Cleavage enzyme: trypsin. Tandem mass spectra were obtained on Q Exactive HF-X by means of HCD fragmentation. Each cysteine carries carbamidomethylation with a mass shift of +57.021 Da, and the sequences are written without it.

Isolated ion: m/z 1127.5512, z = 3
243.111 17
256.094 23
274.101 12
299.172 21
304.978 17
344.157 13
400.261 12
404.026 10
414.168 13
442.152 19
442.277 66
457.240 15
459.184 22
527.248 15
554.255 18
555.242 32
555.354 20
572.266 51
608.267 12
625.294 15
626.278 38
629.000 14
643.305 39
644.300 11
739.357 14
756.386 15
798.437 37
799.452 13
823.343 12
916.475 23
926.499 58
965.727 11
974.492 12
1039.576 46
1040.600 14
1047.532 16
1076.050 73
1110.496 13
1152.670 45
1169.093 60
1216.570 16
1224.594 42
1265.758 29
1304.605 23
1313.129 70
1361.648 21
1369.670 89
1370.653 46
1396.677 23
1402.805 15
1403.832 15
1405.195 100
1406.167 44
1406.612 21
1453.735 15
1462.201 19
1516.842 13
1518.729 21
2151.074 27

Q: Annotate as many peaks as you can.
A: 442.277 (y4), 555.354 (y5), 798.437 (y7), 926.499 (y8), 1039.576 (y9), 1152.670 (y10), 1265.758 (y11), 1402.805 (y12), 1516.842 (y13), 916.475 (y16^2+), 1047.532 (y18^2+), 2151.074 (y19), 1076.050 (y19^2+), 1169.093 (y20^2+), 1313.129 (y22^2+), 1369.670 (y23^2+), 1405.195 (y24^2+), 274.101 (b3), 459.184 (b5), 572.266 (b6), 643.305 (b7), 756.386 (b8), 1518.729 (b27^2+), 1224.594 (y21-NH3^2+), 1304.605 (y22-NH3^2+), 1396.677 (y24-NH3^2+), 256.094 (b3-H2O), 442.152 (b5-NH3), 554.255 (b6-H2O), 555.242 (b6-NH3), 625.294 (b7-H2O), 626.278 (b7-NH3), 739.357 (b8-NH3), 299.172 (internal-ANL), 344.157 (internal-TGAN)

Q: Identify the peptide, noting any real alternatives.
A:
1. DTGANLALCQWGFDDEANHLLLQNELPAVR	confident, 99%